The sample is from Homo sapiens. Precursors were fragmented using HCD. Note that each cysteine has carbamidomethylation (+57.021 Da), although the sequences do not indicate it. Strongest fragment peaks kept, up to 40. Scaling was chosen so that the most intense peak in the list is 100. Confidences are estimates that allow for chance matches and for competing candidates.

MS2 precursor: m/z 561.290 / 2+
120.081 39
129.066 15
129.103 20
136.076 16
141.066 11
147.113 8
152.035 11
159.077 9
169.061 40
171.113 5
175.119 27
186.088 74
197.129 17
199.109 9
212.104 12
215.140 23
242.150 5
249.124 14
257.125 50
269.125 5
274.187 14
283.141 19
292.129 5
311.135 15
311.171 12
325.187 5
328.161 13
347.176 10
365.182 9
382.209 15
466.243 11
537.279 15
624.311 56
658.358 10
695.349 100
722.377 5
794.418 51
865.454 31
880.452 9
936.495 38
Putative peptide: GQAAVASAYQR (firm)
Modified residues: none; Elemental formula: C47H76N16O16; Cleavages seen: 8 of 10; Source protein: Phenylethanolamine N-methyltransferase (PNMT, P11086); Protein's organism: Homo sapiens; Precursor neutral mass: 1120.565 Da
Peak annotations:
695.35 → y6
186.09 → b2
624.31 → y5
794.42 → y7
257.13 → b3
169.06 → b2-NH3
936.50 → y9
865.45 → y8
175.12 → y1
136.08 → immonium Y
311.14 → b4-NH3
537.28 → y4
328.16 → b4
466.24 → y3
141.07 → int. AS-H2O
159.08 → int. AS
171.11 → int. AV
292.13 → int. YQ
242.15 → int. AAV